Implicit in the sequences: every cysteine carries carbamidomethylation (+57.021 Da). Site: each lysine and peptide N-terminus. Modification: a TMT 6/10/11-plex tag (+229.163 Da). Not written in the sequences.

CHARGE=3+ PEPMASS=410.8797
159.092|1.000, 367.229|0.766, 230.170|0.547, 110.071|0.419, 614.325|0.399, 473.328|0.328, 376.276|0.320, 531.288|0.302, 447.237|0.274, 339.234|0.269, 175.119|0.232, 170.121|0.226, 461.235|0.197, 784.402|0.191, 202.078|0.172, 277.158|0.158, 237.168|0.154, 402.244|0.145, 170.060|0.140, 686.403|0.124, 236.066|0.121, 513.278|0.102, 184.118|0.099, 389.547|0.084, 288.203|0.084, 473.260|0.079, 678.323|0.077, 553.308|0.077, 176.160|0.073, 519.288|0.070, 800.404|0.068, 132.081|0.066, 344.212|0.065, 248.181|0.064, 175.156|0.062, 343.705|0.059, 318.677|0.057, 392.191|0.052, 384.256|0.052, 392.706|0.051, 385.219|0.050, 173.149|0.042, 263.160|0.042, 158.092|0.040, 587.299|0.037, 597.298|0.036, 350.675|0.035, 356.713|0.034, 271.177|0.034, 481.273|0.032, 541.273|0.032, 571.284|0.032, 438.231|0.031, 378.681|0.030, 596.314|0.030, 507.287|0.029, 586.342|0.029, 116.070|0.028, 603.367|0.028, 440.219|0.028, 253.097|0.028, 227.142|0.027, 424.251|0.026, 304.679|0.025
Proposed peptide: HWM[Oxidation]ENIR
Probability correct: 99%
PTMs: oxidation on M3
Mass error: -0.4 ppm
Intensity explained: 58%
Neutral mass: 1229.617 Da
Peak annotations: 110.07 = immonium H, 158.09 = y1-NH3, 159.09 = immonium W, 175.12 = y1, 184.12 = b1^2, 230.17 = intact tag, 271.18 = y2-NH3, 277.16 = b2^2, 288.20 = y2, 339.23 = a1, 350.68 = b3^2, 367.23 = b1, 385.22 = y3-NH3, 389.55 = precursor-CH4SO^3, 402.24 = y3, 513.28 = y4-H2O, 531.29 = y4, 553.31 = b2, 614.33 = y5-CH4SO, 678.32 = y5, 800.40 = y6-CH4SO

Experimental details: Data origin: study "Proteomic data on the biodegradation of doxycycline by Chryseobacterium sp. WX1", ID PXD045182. Organism(s): Chryseobacterium sp. P567. Recorded for this sample: strain: WX1; material: cells; time: 24 h; medium: doxycycline degradation medium. The sample was digested using trypsin. MS2 spectra: HCD, acquired on Orbitrap Exploris 480.